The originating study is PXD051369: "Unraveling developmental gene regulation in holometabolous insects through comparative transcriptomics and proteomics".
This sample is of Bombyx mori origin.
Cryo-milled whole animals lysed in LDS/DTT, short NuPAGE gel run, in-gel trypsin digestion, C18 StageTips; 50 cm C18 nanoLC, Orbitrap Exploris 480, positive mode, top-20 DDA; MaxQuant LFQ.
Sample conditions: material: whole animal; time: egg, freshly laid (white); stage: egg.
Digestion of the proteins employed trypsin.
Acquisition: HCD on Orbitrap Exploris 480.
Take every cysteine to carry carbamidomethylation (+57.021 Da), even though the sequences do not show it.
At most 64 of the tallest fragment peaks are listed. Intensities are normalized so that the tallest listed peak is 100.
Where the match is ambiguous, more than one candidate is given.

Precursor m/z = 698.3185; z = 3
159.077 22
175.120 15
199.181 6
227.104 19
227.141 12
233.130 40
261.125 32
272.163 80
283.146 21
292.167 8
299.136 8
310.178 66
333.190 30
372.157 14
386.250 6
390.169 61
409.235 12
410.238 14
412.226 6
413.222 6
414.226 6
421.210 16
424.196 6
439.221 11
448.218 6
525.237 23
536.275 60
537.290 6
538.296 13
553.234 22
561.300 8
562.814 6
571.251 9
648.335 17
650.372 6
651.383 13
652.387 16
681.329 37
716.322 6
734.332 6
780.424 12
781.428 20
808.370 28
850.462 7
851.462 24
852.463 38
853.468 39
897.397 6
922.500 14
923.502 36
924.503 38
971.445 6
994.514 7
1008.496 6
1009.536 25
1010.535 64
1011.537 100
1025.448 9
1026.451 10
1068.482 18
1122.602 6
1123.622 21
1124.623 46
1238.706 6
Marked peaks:
175.120: y1 +R
333.190: y3 +GT
448.218: y4 +D
561.300: y5 +I
648.335: y6 +S
808.370: y7 +C
971.445: y8 +Y
1068.482: y9 +P
734.332: b6
897.397: b7 +Y
1025.448: b8 +Q
716.322: b6-H2O
283.146: a2
1026.451: b8 M+1
Proposed peptide: YFTGHQYQPYCSIDGTR
Estimated probability: 90%
PTMs: only the fixed ones
Elemental formula: C93H129N25O29S
Calculated monoisotopic mass: 2091.9109 Da
Matched intensity: 14%
Cleavages seen: 10 of 16
Order not shown by the fragments: Y1-Q6, G15-T16